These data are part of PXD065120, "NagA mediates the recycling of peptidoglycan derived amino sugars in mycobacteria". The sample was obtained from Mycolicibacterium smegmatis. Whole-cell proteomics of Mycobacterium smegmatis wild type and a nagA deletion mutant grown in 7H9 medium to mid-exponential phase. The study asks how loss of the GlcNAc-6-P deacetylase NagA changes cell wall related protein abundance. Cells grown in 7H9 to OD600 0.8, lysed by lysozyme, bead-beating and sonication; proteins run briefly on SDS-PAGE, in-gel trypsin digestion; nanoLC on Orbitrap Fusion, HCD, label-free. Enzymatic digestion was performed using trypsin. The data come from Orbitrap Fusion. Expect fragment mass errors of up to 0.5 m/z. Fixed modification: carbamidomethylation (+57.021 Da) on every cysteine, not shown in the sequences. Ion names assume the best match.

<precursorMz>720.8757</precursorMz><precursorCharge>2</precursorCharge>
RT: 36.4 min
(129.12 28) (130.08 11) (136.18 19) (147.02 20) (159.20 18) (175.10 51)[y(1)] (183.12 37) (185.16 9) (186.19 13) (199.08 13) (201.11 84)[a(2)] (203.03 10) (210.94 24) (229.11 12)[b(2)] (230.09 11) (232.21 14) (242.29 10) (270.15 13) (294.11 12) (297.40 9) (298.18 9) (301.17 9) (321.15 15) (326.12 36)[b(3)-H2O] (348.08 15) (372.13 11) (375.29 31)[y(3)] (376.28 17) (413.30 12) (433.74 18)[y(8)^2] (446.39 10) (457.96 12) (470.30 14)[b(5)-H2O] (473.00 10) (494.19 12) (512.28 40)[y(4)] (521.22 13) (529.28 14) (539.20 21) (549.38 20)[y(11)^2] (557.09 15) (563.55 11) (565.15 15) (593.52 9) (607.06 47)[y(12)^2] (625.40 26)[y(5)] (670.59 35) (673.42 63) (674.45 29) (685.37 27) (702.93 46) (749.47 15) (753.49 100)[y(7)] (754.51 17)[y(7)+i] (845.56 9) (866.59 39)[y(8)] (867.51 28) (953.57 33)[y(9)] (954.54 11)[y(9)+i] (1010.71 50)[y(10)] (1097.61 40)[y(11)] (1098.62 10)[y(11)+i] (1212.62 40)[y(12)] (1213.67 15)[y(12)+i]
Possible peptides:
#1 EVDSGSLGALHTVR (confidence 0.99)
Mods: none
Explained intensity: 49%
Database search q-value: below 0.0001
Measured neutral mass: 1439.737 Da